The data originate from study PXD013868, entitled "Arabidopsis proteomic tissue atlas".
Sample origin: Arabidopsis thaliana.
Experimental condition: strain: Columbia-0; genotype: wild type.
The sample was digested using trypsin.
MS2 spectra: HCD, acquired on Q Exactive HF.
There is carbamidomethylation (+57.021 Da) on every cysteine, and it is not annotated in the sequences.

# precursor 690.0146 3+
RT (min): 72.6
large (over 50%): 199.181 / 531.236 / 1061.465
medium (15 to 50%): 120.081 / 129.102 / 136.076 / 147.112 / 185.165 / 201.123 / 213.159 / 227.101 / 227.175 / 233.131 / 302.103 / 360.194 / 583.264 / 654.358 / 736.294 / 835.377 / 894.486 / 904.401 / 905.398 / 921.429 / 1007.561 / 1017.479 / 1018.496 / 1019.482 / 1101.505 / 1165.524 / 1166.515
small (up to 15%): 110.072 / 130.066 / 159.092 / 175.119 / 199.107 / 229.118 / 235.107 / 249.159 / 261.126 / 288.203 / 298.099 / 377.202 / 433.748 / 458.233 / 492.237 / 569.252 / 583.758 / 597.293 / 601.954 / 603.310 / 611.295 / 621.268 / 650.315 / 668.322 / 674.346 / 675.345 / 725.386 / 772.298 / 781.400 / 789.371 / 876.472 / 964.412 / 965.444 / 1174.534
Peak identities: {"110.072": "H immonium", "129.102": "y1-H2O", "130.066": "y2-NH3 2+", "147.112": "y1", "199.107": "internal PE-CO", "199.181": "a2", "201.123": "internal TV", "227.101": "internal PE", "227.175": "b2", "229.118": "internal EV", "298.099": "internal CH", "377.202": "y3", "492.237": "y4", "531.236": "y9 2+", "621.268": "y5", "736.294": "y6", "835.377": "y7", "876.472": "b8-H2O", "894.486": "b8", "921.429": "y16 2+", "964.412": "y8", "1007.561": "b9", "1061.465": "y9", "1174.534": "y10"}
Likeliest peptide: LLAVCHTVIPEVDEDTEK [confident]
Formula: C89H146N22O32S; Precursor mass error: +1.2 ppm; Share of listed intensity explained: 47%; Cleavages seen: 10 of 17; Measured neutral mass: 2067.022 Da
Looks chimeric with: LVM[Oxidation]IDDAGEEIR (2+, m/z 688.84): y1 175.119, b2 213.159, y2 288.203, b3 360.194, y5 603.310, y6 674.346, y7 789.371, y8 904.401, y9 1017.479